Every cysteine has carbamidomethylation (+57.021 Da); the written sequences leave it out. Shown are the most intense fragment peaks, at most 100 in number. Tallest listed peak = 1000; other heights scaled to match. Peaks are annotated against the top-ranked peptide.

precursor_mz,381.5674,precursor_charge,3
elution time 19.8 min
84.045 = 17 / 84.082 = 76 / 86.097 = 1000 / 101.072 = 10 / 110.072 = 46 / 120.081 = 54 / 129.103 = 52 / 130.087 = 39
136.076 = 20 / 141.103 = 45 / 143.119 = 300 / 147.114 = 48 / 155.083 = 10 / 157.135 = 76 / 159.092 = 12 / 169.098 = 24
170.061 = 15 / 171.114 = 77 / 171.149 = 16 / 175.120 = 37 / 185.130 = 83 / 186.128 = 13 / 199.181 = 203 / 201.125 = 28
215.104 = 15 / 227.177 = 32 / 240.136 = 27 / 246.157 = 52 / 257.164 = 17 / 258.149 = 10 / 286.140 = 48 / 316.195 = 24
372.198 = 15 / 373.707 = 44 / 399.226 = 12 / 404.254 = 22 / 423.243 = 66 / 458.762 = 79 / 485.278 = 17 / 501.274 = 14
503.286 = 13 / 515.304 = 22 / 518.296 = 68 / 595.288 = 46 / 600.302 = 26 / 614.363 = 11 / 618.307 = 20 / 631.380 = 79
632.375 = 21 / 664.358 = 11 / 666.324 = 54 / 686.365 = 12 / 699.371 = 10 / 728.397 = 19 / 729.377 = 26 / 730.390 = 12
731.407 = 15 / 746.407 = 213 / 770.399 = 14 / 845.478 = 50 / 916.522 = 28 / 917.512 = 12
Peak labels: {"175.120": "y1", "746.407": "y6", "373.707": "y6^2", "845.478": "y7", "423.243": "y7^2", "916.522": "y8", "458.762": "y8^2", "515.304": "y9^2", "227.177": "b2", "728.397": "y6-H2O", "729.377": "y6-NH3", "199.181": "a2", "143.119": "AV-CO internal", "157.135": "IA-CO internal", "171.114": "AV internal", "185.130": "IA internal", "201.125": "SI internal", "84.045": "immonium E-H2O", "86.097": "immonium L/I"}
Potential peptides: {"LIAVLESIER": "60%", "IIAKVLEDNK": "15%"}

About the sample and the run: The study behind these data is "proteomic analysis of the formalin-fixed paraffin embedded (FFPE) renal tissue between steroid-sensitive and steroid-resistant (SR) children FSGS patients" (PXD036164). The biological material was derived from Homo sapiens. Sample conditions: material: kidney biopsy, formalin-fixed paraffin-embedded; clinical group: focal segmental glomerulosclerosis (children). The enzyme used for digestion was trypsin. The instrument was Q Exactive HF, and the fragmentation method was HCD.